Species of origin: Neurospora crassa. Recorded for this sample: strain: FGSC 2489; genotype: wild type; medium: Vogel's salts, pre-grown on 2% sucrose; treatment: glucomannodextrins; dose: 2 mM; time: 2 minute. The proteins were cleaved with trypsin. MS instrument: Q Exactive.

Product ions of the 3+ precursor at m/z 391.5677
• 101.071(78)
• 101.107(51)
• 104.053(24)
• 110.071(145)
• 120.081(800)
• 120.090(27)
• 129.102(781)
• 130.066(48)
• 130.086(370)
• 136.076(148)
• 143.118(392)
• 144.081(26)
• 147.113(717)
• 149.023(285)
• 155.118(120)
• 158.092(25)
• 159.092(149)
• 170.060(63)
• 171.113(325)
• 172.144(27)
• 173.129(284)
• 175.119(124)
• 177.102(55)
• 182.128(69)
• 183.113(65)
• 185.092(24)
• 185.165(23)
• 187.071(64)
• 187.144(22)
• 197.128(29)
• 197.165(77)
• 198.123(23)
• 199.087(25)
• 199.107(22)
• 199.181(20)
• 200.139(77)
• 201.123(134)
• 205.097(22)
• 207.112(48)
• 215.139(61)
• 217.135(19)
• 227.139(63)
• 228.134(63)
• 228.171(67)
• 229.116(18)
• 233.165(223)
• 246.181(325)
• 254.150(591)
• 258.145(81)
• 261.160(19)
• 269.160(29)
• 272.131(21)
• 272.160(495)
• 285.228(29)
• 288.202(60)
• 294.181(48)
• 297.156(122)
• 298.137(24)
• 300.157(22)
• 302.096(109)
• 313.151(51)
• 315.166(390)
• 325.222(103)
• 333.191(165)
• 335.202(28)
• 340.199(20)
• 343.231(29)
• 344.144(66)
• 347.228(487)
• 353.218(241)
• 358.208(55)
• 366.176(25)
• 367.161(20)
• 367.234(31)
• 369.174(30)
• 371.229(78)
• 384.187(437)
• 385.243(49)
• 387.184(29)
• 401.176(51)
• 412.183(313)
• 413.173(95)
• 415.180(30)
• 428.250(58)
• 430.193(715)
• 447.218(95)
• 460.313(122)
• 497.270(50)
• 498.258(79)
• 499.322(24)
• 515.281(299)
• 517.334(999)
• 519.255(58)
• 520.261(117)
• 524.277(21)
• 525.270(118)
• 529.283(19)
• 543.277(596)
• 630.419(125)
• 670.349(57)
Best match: KADDIIGITVK
Confidence: 99%
Monoisotopic mass: 1171.6812 Da
Precursor mass error: +0.0 ppm
Explained intensity: 57%
Source protein: proline--tRNA ligase (NCU04449, Q7RWB7)
Precursor neutral mass: 1171.681 Da
Order taken from the database: K1-A2
Fragment assignments:
147.113  y1 +K
246.181  y2 +V
347.228  y3 +T
460.313  y4 +I
517.334  y5 +G
630.419  y6 +I
200.139  b2 +KA
315.166  b3 +D
430.193  b4 +D
543.277  b5 +I
129.102  y1-H2O
130.086  y1-NH3
228.171  y2-H2O
499.322  y5-H2O
182.128  b2-H2O
183.113  b2-NH3
297.156  b3-H2O
298.137  b3-NH3
412.183  b4-H2O
525.270  b5-H2O
101.107  a1
172.144  a2
515.281  a5
254.150  int(GIT-H2O)
272.160  int(GIT)
302.096  int(ADD)
344.144  int(DDI)
371.229  int(GITV)
385.243  int(IGIT)
415.180  int(ADDI)